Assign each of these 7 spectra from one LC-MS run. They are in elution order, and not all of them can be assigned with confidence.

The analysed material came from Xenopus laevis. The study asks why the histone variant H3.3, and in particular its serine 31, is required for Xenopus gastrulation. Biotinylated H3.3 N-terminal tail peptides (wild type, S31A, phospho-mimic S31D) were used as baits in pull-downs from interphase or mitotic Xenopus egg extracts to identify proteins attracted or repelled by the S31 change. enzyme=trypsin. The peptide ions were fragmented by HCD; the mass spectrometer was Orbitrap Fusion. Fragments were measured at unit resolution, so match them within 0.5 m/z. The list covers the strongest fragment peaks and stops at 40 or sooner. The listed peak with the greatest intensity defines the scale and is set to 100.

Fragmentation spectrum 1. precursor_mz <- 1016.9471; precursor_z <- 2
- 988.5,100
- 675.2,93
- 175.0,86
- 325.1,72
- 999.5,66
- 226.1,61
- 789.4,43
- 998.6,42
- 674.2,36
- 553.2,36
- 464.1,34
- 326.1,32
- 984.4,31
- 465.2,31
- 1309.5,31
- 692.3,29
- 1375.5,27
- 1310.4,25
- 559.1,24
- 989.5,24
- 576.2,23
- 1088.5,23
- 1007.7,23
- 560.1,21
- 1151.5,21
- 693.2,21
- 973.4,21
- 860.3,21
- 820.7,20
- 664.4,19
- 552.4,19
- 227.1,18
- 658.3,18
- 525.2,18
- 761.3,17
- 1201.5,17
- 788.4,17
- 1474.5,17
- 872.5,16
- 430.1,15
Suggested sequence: AATGEEVSAEDLGGADLHC[+31.9898]R 40%
Ions assigned: [(175.0, "y1"), (226.1, "b3-18"), (430.1, "b5"), (559.1, "b6"), (560.1, "y4"), (658.3, "b7"), (675.2, "y5"), (788.4, "a9"), (860.3, "y8"), (973.4, "y9"), (1007.7, "precursor-18(2+)"), (1088.5, "y10"), (1375.5, "y13"), (1474.5, "y14")]

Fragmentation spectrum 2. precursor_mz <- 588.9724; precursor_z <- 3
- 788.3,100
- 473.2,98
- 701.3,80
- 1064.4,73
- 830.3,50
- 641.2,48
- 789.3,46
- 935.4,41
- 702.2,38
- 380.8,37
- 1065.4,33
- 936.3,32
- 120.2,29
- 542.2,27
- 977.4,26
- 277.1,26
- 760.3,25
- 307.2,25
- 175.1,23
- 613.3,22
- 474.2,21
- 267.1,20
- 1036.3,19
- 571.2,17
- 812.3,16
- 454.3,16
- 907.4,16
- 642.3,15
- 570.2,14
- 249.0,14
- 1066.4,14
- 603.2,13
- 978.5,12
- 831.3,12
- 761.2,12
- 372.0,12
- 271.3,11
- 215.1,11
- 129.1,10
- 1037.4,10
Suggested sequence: AGQREVFFELN[+0.9840]GQLR 90%; else AGQREVFFELNGQ[+0.9840]LR 5%
The site of the modification is ambiguous.
Molecular formula: C78H121N23O24 | Explained intensity: 70% | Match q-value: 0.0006
Ions assigned for the first candidate: [(129.1, "b2 or b3(2+)"), (175.1, "y1"), (473.2, "y4"), (474.2, "y4 M+1"), (542.2, "b5"), (570.2, "y5-18"), (571.2, "y5-17"), (603.2, "y10-18(2+)"), (641.2, "b6"), (642.3, "b6 M+1"), (701.3, "y6"), (702.2, "y6 M+1"), (788.3, "b7"), (789.3, "b7 M+1"), (812.3, "y7-18"), (830.3, "y7"), (831.3, "y7 M+1"), (935.4, "b8"), (977.4, "y8"), (978.5, "y8 M+1"), (1064.4, "b9"), (1065.4, "b9 M+1")]

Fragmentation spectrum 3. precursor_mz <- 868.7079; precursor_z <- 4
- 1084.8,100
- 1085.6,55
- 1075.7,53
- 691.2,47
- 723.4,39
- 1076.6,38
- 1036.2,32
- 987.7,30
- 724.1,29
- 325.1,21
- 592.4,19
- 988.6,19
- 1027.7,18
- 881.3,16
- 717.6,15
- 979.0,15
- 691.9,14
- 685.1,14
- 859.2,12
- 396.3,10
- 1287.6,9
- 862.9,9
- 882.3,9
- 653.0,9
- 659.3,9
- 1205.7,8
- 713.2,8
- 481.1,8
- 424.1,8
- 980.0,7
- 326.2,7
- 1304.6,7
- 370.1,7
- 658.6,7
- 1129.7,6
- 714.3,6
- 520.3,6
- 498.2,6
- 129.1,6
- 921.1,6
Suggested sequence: QSGPQSQPAPLNVPPPAAPVLGTIN[+0.9840]DENRRPPR 25%; else QSGPQSQPAPLNVPPPAAPVLGTINDEN[+0.9840]RRPPR 10%
The site of the modification is ambiguous.
Ions assigned for the first candidate: [(370.1, "b4"), (481.1, "b5-17"), (498.2, "b5"), (520.3, "y8(2+)"), (685.1, "y11(2+) or y19-18(3+)"), (691.2, "y19(3+)"), (713.2, "b7"), (717.6, "y20-18(3+)"), (723.4, "y20(3+)"), (881.3, "b9"), (882.3, "b9 M+1"), (979.0, "y18-18(2+) or y18-17(2+)"), (987.7, "y18(2+)"), (1036.2, "y19(2+)"), (1075.7, "y20-18(2+)"), (1084.8, "y20(2+)"), (1205.7, "b12"), (1287.6, "b13-17 or y24-18(2+)"), (1304.6, "b13")]

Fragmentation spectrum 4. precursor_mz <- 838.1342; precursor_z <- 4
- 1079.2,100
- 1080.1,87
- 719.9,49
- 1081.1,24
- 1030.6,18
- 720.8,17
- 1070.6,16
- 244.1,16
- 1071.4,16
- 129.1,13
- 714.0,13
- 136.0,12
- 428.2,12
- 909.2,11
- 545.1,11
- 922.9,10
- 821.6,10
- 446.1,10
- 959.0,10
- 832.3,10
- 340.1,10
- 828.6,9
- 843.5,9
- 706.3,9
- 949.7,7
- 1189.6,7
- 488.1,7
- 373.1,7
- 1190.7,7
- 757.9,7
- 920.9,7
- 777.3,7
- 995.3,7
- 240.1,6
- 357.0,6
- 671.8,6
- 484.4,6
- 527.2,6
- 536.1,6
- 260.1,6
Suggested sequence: SGN[+0.9840]ADVYENEIPGGQYTNLHFQAHSMGLGNK 85%
Molecular formula: C144H213N41O50S | Explained intensity: 51% | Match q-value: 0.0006
Ions assigned: [(129.1, "y1-18"), (136.0, "Y immonium"), (244.1, "y2-17"), (260.1, "b3"), (428.2, "b5-18"), (446.1, "b5"), (488.1, "y5"), (527.2, "b6-18"), (545.1, "b6"), (706.3, "y7"), (719.9, "y20(3+)"), (757.9, "b15-18(2+)"), (777.3, "y14(2+)"), (843.5, "y8"), (909.2, "y16(2+)"), (1030.6, "y19(2+) or b29(3+)"), (1079.2, "y20(2+)"), (1189.6, "y11")]

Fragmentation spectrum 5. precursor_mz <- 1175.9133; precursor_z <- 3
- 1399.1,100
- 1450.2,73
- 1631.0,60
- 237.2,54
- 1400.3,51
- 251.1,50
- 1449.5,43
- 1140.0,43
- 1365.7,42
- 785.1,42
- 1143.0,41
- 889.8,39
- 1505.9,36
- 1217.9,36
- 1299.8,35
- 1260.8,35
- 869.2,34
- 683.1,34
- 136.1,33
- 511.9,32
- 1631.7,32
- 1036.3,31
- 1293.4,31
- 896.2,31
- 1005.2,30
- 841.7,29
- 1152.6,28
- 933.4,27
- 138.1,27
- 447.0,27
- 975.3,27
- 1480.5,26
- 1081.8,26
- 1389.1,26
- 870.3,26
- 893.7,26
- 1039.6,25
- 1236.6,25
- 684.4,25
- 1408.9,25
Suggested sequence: TYSYLTPDLWKETVFTKSPYQEYTDHLAK via the M+1 peak 60%; else TYSYLTPDLWKETVFTKSPYQ[+0.9840]EYTDHLAK 10%
Either deamidation, or the instrument picked a heavier isotope.
Ions assigned for the first candidate: [(136.1, "Y immonium"), (237.2, "a2"), (683.1, "y11(2+)"), (684.4, "y6"), (893.7, "b22(3+)"), (1143.0, "y19(2+)"), (1236.6, "y20(2+)"), (1399.1, "y23(2+)"), (1449.5, "y24(2+)"), (1480.5, "b12-17"), (1505.9, "y25(2+)"), (1631.0, "y27(2+)")]

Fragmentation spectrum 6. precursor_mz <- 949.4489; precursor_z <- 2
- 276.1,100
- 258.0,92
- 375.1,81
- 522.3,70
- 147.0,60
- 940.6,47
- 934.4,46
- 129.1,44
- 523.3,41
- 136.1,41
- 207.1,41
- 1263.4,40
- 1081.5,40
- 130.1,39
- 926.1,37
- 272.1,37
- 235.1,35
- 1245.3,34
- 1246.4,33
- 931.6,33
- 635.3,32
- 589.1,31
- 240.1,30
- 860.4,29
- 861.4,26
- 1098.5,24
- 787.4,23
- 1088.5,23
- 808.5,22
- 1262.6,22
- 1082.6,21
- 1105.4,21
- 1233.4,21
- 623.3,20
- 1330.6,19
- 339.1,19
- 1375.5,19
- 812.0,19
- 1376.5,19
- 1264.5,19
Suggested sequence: AYSEALSAFGNGALFVEK, carrying an aluminium ion in place of three protons (+23.958 Da) at an undetermined site 40%
Ions assigned: [(129.1, "y1-18"), (136.1, "Y immonium"), (147.0, "y1"), (207.1, "a2"), (235.1, "b2"), (276.1, "y2"), (375.1, "y3"), (522.3, "y4"), (635.3, "y5"), (860.4, "y8-17"), (934.4, "y9"), (940.6, "precursor-18(2+)"), (1081.5, "y10"), (1082.6, "y10 M+1"), (1263.4, "b13"), (1264.5, "b13 M+1")]

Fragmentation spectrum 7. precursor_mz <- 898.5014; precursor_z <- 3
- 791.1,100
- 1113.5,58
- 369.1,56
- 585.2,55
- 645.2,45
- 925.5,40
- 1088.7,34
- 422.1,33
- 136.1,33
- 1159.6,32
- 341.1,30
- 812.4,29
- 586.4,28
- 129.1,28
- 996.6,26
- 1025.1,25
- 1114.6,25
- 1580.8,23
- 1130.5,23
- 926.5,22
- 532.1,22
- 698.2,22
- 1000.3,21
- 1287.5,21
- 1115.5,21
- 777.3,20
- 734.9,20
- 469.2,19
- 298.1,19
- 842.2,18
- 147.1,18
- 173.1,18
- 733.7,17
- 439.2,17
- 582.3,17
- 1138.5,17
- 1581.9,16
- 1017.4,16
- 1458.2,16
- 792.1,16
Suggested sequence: AD[-18.0106]EAYLIGKGLPPVQAYLNIPDIIK 60%; else ADE[-18.0106]AYLIGKGLPPVQAYLNIPDIIK 30%
The site of the modification is ambiguous.
Organism: Xenopus laevis
Ions assigned for the first candidate: [(136.1, "Y immonium"), (147.1, "y1"), (298.1, "b3"), (341.1, "a4"), (369.1, "b4"), (532.1, "b5"), (585.2, "y5"), (586.4, "y5 M+1"), (645.2, "b6"), (698.2, "y6"), (791.1, "y14(2+)"), (812.4, "y7"), (925.5, "y8"), (926.5, "y8 M+1"), (1025.1, "y19(2+)"), (1088.7, "y9"), (1113.5, "b11"), (1114.6, "b11 M+1"), (1159.6, "y10"), (1287.5, "y11"), (1580.8, "y14"), (1581.9, "y14 M+1")]